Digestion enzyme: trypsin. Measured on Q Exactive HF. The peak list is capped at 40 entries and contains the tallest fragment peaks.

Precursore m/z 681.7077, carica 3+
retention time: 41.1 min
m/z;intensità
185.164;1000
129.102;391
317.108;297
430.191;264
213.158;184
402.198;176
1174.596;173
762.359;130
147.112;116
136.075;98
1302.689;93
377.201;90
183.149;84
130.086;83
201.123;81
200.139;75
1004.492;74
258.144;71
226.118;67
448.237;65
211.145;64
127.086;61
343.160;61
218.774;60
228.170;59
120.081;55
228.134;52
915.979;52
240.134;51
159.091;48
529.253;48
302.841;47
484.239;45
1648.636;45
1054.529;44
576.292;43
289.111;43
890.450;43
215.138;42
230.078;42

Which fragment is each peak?
  129.102 y1-H2O
  130.086 y1-NH3
  147.112 y1
  185.164 a2
  200.139 int. NL-CO
  201.123 int. IS
  213.158 b2
  228.134 int. NL
  228.170 int. VK
  230.078 int. DN
  258.144 y2-H2O
  317.108 int. SDN
  343.160 int. DNL
  377.201 y3
  430.191 int. ISDN
  448.237 y4
  529.253 b5
  576.292 y5
  762.359 y7
  890.450 y8
  915.979 y17++
  1004.492 y9
  1174.596 y11
  1302.689 y12

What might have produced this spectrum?
* VISDNLVKGINKGEQATEK (very strong, 99%)

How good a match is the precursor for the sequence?
Referenced to the computed m/z of 681.7075, the error is +0.2 ppm.

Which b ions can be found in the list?
b2 and b5.

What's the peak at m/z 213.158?
m/z 213.158 represents b2, namely the first 2 residues (VI), charge 1+.